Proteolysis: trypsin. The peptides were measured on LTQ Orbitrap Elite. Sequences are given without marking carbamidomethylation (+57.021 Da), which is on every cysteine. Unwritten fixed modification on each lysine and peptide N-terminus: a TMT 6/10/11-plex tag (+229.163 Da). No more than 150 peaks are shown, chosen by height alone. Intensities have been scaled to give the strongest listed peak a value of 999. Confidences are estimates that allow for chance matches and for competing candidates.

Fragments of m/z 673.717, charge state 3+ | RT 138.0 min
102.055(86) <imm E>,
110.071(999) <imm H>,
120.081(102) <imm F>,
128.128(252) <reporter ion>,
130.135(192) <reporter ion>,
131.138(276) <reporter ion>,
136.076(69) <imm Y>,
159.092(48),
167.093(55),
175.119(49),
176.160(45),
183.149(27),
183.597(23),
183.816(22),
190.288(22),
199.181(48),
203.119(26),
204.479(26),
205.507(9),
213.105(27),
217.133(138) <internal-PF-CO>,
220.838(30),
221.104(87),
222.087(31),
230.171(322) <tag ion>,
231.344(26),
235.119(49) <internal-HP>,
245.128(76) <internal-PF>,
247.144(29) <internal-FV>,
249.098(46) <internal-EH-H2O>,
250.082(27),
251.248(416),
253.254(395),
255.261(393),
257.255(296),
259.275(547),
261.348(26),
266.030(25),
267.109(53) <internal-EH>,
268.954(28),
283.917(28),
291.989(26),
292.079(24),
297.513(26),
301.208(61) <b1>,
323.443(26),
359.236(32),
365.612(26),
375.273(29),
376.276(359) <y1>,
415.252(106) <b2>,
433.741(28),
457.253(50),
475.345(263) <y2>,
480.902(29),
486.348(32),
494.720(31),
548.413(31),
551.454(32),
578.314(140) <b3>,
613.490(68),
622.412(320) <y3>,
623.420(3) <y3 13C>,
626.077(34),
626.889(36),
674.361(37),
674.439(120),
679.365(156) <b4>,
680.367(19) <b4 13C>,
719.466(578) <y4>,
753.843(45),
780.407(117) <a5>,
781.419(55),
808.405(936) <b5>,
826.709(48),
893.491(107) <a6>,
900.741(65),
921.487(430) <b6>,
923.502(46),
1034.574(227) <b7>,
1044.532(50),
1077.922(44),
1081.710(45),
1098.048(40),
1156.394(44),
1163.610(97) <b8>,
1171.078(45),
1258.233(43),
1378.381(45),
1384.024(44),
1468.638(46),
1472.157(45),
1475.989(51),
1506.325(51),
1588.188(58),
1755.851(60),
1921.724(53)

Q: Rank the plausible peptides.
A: ANYTELLEHPFVK
Assignment confidence: 99%

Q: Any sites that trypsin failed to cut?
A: No missed cleavages.